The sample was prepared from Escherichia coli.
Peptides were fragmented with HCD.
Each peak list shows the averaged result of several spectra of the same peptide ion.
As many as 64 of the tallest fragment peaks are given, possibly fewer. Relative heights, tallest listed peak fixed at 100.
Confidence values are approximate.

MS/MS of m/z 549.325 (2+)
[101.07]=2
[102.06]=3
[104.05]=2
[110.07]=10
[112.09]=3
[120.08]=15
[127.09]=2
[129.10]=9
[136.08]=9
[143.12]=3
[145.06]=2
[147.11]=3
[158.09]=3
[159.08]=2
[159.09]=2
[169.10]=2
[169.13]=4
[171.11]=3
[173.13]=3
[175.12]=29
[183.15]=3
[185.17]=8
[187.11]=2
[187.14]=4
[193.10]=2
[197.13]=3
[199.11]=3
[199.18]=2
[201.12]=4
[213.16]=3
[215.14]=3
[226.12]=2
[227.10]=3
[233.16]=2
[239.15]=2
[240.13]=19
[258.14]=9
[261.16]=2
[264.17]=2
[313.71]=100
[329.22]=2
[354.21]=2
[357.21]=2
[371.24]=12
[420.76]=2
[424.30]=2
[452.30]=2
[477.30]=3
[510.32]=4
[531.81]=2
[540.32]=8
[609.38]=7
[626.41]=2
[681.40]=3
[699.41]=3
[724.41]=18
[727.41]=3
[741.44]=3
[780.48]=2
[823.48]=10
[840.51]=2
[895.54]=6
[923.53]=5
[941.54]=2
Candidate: GSLVDVRPVR (high)
PTMs: none | Calculated monoisotopic mass: 1096.6353 Da | Share of listed intensity explained: 72% | Bond coverage: 6 of 9 | From protein: Small ribosomal subunit protein bS1 (rpsA, P0AG67) | Taxon: Escherichia coli | Residues the ladder does not order: G1-S2, V6-R7, P8-V9
Assigned peaks:
- 313.71: y5++
- 175.12: y1
- 240.13: b3-H2O
- 724.41: y6-NH3
- 371.24: y3
- 823.48: y7-NH3
- 258.14: b3
- 540.32: prec-H2O++
- 185.17: internal LV-CO
- 609.38: y5-NH3
- 895.54: a9
- 923.53: b9
- 510.32: y4-NH3
- 201.12: internal SL
- 169.13: internal PV-CO
- 173.13: internal SL-CO
- 727.41: b7
- 741.44: y6
- 197.13: internal PV
- 112.09: imm R-NH3
- 213.16: internal LV
- 158.09: y1-NH3
- 477.30: y8++
- 699.41: a7
- 354.21: y3-NH3
- 626.41: y5
- 145.06: b2
- 357.21: b4
- 420.76: y7++
- 329.22: a4
- 840.51: y7
- 452.30: internal VRPV